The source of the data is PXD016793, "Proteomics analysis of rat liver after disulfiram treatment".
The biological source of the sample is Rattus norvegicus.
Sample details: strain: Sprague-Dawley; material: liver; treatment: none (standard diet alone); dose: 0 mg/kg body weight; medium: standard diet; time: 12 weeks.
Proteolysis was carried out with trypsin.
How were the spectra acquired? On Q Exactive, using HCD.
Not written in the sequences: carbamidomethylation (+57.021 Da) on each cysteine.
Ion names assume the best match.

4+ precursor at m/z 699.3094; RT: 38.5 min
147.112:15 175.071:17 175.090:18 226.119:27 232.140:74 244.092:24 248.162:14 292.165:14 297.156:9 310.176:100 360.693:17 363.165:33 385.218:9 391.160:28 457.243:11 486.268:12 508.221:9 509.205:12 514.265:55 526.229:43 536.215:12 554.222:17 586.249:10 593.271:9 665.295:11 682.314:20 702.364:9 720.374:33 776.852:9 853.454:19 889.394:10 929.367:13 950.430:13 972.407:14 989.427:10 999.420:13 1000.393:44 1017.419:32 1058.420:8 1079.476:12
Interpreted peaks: 147.112 [y1+ +K]; 248.162 [y2+ +T]; 385.218 [y3+ +H]; 486.268 [y4+ +T]; 720.374 [y6+ +PH]; 360.693 [y6++]; 950.430 [y8+ +DD]; 1079.476 [y9+ +E]; 776.852 [y14++]; 889.394 [y16++ +PQ]; 593.271 [y16+++]; 244.092 [b2+ +QD]; 1017.419 [b10+]; 702.364 [y6-H2O+]; 929.367 [b9-NH3+]; 999.420 [b10-H2O+]; 1000.393 [b10-NH3+]; 989.427 [a10+]; 297.156 [internal APQ]; 586.249 [internal PQASSD]
Suggested sequence: QDASERGDSAPQASSDLEDDPHTHTK, high, 90%
Monoisotopic mass: 2793.2074 Da
Error: +0.4 ppm
Protein match: 2-oxo-4-hydroxy-4-carboxy-5-ureidoimidazoline decarboxylase (Urad, M0RCU5)
Measured neutral mass: 2793.208 Da
Residues the ladder does not order: Q1-D2, A3-A10, P11-Q12, A13-L17, P21-H22